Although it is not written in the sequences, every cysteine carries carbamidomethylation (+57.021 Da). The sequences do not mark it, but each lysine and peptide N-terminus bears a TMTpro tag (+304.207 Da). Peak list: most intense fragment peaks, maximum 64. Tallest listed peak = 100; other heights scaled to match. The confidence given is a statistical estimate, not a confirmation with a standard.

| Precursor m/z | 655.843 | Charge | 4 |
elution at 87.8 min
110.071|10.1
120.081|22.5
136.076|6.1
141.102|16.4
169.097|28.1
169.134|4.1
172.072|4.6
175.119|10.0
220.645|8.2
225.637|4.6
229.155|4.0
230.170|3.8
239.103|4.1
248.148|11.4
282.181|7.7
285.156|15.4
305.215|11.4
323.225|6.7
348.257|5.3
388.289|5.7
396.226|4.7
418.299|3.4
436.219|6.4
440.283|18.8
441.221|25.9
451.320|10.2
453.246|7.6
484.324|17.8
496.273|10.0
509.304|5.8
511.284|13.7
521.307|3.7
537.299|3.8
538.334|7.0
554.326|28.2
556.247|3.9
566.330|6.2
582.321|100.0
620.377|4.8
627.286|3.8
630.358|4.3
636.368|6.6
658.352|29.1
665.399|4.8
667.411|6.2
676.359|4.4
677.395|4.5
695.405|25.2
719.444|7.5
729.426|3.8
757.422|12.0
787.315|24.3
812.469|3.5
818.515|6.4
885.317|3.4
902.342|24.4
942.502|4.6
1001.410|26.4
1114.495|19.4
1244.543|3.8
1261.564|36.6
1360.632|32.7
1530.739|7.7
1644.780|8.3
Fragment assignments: 175.119: y1, 441.221: y3, 556.247: y4, 627.286: y5, 787.315: y6, 902.342: y7, 1001.410: y8, 1114.495: y9, 1261.564: y10, 1360.632: y11, 1530.739: y13, 1644.780: y14, 582.321: b2, 695.405: b3, 885.317: y7-NH3, 1244.543: y10-NH3, 677.395: b3-H2O, 554.326: a2, 667.411: a3, 141.102: internal PA-CO, 169.097: internal PA, 172.072: internal NG, 282.181: internal LPA, 285.156: internal ING, 396.226: internal PAIN, 453.246: internal PAING, 566.330: internal PAINGI, 110.071: immonium H, 120.081: immonium F, 136.076: immonium Y, 305.215: cleaved tag
ID: NYLPAINGIVFLVDCADHER - 99%
Formula: C111[13C]7H183N29[15N]2O34S | Calculated mass: 2619.3440 Da | Matched intensity: 68% | Bonds covered: 14 of 19 | From protein: Small COPII coat GTPase SAR1B (Sar1b, Q5HZY2) | Taxon: Rattus norvegicus

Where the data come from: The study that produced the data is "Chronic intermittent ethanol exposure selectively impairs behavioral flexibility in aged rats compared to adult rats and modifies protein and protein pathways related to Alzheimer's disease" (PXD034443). The sample was obtained from Rattus norvegicus. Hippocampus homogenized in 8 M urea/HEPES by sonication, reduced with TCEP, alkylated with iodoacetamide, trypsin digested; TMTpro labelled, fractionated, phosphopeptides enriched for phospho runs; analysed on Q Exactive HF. Experimental condition: material: hippocampus; time: aged (70 weeks old at start); tmt mix: ethanol gavage and water gavage rats; fraction: 12. The digest was prepared with trypsin. Instrument for these spectra: Q Exactive HF.